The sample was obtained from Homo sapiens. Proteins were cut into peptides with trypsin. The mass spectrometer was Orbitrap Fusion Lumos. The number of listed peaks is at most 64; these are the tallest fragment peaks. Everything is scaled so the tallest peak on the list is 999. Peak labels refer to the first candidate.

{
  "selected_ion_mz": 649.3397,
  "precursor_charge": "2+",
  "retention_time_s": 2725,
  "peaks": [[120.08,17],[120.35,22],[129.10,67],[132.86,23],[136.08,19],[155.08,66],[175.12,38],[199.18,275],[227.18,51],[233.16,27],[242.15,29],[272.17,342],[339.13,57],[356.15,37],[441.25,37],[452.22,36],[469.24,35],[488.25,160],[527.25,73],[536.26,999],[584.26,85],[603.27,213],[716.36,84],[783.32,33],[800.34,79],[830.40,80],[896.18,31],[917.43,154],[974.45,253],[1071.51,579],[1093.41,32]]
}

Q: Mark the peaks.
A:
155.08 internal-PG
175.12 y1
199.18 a2
227.18 b2
272.17 y2
356.15 internal-PGSN
469.24 internal-PGSNL
488.25 y4
527.25 y10-18^2
536.26 y10^2
584.26 internal-PGSNLD
603.27 y5
716.36 y6
830.40 y7
917.43 y8
974.45 y9
1071.51 y10

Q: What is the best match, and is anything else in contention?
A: LIPGSNLDSEPR
Estimated confidence: very high, 99%

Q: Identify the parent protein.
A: Protein GOLM2 (GOLM2, Q6P4E1), residues 324 to 335.

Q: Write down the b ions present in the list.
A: b2.